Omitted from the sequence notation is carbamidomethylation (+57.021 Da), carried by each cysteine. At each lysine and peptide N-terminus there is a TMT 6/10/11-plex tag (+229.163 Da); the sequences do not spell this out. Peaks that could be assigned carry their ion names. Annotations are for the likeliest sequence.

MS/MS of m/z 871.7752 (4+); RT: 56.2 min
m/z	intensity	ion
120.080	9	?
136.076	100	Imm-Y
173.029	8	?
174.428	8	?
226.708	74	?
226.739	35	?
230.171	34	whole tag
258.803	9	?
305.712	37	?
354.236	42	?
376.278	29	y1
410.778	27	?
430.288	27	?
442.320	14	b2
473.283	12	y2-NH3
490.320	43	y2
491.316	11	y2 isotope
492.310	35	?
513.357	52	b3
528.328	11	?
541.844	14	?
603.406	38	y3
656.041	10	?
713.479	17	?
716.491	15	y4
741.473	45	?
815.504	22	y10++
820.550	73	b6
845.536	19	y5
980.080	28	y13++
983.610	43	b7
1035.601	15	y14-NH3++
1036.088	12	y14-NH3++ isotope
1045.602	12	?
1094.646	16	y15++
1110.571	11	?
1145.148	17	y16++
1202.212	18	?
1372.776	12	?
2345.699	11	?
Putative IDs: {"LVAPPLYVLTTQTLDKEQGIEILNK": "high, 90%"}
Chemical formula: C152[13C]12H274N33[15N]3O45 | Calculated mass: 3483.0572 Da | Bond coverage: 13 of 24 | Source protein: Eukaryotic translation initiation factor 2 subunit alpha homolog (At2g40290, Q9SIZ2) | Position in protein: 245-269 | Protein's organism: Arabidopsis thaliana | Stretches of unproven order: L1-V2, P4-L6, V8-L9, T11-Q12, T13-D15, K16-I20

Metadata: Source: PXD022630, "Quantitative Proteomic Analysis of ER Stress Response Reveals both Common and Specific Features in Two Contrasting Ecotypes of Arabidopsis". Organism of origin: Arabidopsis thaliana. Sample conditions: material: whole seedlings. Digestion was done with trypsin. Instrument and fragmentation method: Q Exactive, HCD.